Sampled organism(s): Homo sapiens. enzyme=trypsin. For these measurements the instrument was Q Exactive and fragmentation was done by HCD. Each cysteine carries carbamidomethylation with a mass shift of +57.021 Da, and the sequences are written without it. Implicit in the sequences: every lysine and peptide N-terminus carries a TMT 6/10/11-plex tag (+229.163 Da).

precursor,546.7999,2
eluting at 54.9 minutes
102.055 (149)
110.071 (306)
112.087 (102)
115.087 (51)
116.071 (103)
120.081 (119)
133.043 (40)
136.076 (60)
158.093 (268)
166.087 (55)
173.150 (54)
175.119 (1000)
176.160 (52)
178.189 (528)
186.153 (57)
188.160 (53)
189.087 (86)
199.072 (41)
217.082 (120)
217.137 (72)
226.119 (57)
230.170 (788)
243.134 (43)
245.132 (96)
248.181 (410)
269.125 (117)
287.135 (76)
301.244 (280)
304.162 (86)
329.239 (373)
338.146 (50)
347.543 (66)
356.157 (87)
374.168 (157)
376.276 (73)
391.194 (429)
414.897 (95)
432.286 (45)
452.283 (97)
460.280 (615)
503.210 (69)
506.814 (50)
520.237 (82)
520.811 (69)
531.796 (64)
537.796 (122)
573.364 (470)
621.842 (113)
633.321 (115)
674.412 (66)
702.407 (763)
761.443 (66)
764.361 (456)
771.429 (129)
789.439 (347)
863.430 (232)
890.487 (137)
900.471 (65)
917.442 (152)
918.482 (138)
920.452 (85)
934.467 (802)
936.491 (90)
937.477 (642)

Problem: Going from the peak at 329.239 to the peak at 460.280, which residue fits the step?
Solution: A difference of 131.041 is observed; it matches methionine (M), residue mass 131.040.

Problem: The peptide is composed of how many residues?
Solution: Residues: 7.

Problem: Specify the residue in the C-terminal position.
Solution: That is arginine (R).

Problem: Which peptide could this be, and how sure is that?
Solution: VMLESER, probability 99%

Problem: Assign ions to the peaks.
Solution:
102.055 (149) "immonium E"
110.071 (306) "?"
112.087 (102) "immonium R-NH3"
115.087 (51) "?"
116.071 (103) "?"
120.081 (119) "?"
133.043 (40) "?"
136.076 (60) "?"
158.093 (268) "y1-NH3"
166.087 (55) "?"
173.150 (54) "?"
175.119 (1000) "y1"
176.160 (52) "?"
178.189 (528) "?"
186.153 (57) "?"
188.160 (53) "?"
189.087 (86) "internal ES-CO"
199.072 (41) "internal ES-H2O"
217.082 (120) "internal ES"
217.137 (72) "internal ML-CO"
226.119 (57) "?"
230.170 (788) "cleaved tag"
243.134 (43) "internal LE"
245.132 (96) "internal ML"
248.181 (410) "?"
269.125 (117) "?"
287.135 (76) "y2-NH3"
301.244 (280) "a1"
304.162 (86) "y2"
329.239 (373) "b1"
338.146 (50) "?"
347.543 (66) "?"
356.157 (87) "?"
374.168 (157) "y3-NH3"
376.276 (73) "?"
391.194 (429) "y3"
414.897 (95) "?"
432.286 (45) "a2"
452.283 (97) "?"
460.280 (615) "b2"
503.210 (69) "y4-NH3"
506.814 (50) "?"
520.237 (82) "y4"
520.811 (69) "?"
531.796 (64) "?"
537.796 (122) "p-H2O++"
573.364 (470) "b3"
621.842 (113) "?"
633.321 (115) "y5"
674.412 (66) "a4"
702.407 (763) "b4"
761.443 (66) "a5"
764.361 (456) "y6"
771.429 (129) "b5-H2O"
789.439 (347) "b5"
863.430 (232) "?"
890.487 (137) "a6"
900.471 (65) "b6-H2O"
917.442 (152) "?"
918.482 (138) "b6"
920.452 (85) "?"
934.467 (802) "?"
936.491 (90) "?"
937.477 (642) "?"